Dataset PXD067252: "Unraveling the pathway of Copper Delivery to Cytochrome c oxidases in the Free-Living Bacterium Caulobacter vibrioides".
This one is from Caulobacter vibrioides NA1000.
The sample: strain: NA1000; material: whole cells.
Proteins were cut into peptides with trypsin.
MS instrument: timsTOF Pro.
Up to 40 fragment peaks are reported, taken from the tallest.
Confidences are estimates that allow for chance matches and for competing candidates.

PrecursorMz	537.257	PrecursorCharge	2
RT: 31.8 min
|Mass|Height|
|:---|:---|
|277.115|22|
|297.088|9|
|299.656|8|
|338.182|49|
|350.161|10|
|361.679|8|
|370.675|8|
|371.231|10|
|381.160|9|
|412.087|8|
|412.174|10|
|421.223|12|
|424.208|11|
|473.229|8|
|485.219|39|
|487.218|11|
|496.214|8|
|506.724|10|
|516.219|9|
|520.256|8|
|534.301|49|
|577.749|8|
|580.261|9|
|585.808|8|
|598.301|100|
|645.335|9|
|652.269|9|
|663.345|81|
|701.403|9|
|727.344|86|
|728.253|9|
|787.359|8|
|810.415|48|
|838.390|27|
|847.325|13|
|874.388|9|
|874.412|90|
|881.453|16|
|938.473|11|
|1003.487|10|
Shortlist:
- AGAFELM(+15.99)YR (prob. 0.99)
Modified residues: oxidation on M7
Calculated mass: 1072.5012 Da
Backbone bonds with an ion: 6 of 8
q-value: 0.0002
Neutral mass: 1072.499 Da
Stretches of unproven order: A1-G2, Y8-R9
Ion assignments: 299.656 y4 2+, 338.182 y2, 473.229 y7 2+, 485.219 y3, 534.301 y4-CH4SO, 598.301 y4, 663.345 y5-CH4SO, 727.344 y5, 810.415 y6-CH4SO, 874.412 y6, 881.453 y7-CH4SO, 938.473 y8-CH4SO